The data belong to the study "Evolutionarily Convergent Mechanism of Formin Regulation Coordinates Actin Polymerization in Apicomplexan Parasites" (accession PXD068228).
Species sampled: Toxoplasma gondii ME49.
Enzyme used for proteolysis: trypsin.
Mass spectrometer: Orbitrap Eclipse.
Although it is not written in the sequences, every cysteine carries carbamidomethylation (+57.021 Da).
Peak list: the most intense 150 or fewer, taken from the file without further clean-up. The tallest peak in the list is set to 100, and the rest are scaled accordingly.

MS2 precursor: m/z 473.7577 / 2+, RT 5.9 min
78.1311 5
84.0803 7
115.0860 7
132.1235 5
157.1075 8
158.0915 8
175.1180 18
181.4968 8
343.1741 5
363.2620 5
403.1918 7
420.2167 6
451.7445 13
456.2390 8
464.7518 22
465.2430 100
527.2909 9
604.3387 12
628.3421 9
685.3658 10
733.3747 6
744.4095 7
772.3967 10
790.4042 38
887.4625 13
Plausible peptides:
1. RGEALTGSR (prob. 99%)
Elemental formula: C37H67N15O14
Monoisotopic mass: 945.4992 Da
Matched intensity: 78%
Backbone bonds with an ion: 7 of 8
Source protein: Uncharacterized protein (TGME49_263320, A0A125YZ15)
Species: Toxoplasma gondii
Measured neutral mass: 945.501 Da
Residues the ladder does not order: A4-L5
Fragment assignments: 175.1180 y1 | 420.2167 y4 | 604.3387 y6 | 733.3747 y7 | 790.4042 y8 | 343.1741 b3 | 527.2909 b5 | 628.3421 b6 | 685.3658 b7 | 772.3967 b8 | 157.1075 y1-H2O | 158.0915 y1-NH3 | 403.1918 y4-NH3 | 464.7518 parent-H2O²⁺ | 465.2430 parent-NH3²⁺